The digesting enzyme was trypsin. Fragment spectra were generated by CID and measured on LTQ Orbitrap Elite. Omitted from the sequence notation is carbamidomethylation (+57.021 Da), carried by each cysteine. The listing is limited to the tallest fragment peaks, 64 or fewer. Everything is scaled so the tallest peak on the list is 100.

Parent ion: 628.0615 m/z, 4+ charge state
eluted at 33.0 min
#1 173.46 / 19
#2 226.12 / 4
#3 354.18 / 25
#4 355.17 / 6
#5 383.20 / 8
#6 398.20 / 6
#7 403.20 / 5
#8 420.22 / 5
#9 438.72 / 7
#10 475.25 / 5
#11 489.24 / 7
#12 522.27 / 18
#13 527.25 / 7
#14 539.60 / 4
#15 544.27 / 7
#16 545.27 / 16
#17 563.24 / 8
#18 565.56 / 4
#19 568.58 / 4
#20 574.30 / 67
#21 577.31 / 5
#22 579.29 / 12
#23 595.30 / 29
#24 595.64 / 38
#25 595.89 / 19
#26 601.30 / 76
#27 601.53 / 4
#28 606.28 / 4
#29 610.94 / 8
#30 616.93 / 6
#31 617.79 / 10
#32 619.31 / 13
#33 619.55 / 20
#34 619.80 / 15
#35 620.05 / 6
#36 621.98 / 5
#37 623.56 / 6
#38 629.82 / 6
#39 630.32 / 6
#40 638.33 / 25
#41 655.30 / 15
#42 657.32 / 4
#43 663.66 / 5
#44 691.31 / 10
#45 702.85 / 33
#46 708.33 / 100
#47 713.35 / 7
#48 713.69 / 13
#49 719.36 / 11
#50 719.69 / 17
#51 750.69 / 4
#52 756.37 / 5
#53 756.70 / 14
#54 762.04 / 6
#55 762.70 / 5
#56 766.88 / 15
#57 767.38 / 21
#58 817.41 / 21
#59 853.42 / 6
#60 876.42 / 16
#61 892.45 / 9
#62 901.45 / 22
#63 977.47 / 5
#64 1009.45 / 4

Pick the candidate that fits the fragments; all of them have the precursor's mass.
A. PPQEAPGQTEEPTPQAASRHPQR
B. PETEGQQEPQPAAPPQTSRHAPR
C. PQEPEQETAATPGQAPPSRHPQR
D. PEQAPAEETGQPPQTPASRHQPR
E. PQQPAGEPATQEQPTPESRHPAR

E, PQQPAGEPATQEQPTPESRHPAR.

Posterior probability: 0.99
Assignments: y8++ (475.25); y10++ +PT (574.30); y10+++ (383.20); y11++ +Q (638.33); y12++ +E (702.85); y13++ +Q (766.88); y14++ +T (817.41); y14+++ (545.27); y16++ +PA (901.45); y16+++ (601.30); y20+++ (719.36); y21+++ +Q (762.04); b2 +PQ (226.12); b3 +Q (354.18); b5 +PA (522.27); b6 +G (579.29); b7 +E (708.33); b9 +PA (876.42); b10 +T (977.47); y11-NH3++ (629.82); y16-H2O++ (892.45); b7-NH3 (691.31); parent-H2O++++ (623.56); int PATQ (398.20); int PATQE (527.25); y11-NH3++ isotope (630.32); y20+++ isotope (719.69); y13++ isotope (767.38)